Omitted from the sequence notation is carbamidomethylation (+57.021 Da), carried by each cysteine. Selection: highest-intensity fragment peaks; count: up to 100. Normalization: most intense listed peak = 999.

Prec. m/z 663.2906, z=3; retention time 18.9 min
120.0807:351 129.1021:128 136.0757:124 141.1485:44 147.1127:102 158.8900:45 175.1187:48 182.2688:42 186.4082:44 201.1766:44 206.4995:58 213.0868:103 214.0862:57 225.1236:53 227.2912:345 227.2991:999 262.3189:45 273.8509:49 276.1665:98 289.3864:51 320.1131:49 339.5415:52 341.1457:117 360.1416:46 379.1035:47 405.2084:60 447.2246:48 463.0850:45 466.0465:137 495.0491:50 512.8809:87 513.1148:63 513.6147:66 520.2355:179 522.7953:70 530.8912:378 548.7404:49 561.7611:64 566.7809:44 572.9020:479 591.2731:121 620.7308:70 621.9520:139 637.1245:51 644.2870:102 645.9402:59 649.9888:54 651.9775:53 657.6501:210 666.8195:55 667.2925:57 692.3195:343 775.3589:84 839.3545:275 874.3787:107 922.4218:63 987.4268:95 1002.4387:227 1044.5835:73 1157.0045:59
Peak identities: {"120.0807": "Imm-F", "175.1187": "y_1", "276.1665": "y_2", "341.1457": "internal-PDQ", "405.2084": "y_3", "520.2355": "y_4", "548.7404": "y_9-H2O++", "591.2731": "y_5", "644.2870": "b_6-H2O", "692.3195": "y_6", "775.3589": "y_7-CH4SO", "839.3545": "y_7", "874.3787": "b_8", "922.4218": "y_8-CH4SO", "1002.4387": "b_9"}
Suggested sequence: KESSETPDQFM(ox)TADETR
Chance of being right: 0.99
Alternative assignments: none
PTMs: oxidation on M11; Monoisotopic mass: 1986.8477 Da; Error: +1.2 ppm; Matched intensity: 31%; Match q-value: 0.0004; Taxon: Homo sapiens; Measured neutral mass: 1986.850 Da; Termini: one end was not made by the enzyme

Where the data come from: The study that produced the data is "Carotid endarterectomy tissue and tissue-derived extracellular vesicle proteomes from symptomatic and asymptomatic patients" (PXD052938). The analysed material came from Homo sapiens. Protein digestion was performed with trypsin. The instrument was Orbitrap Exploris 480, and the fragmentation method was HCD.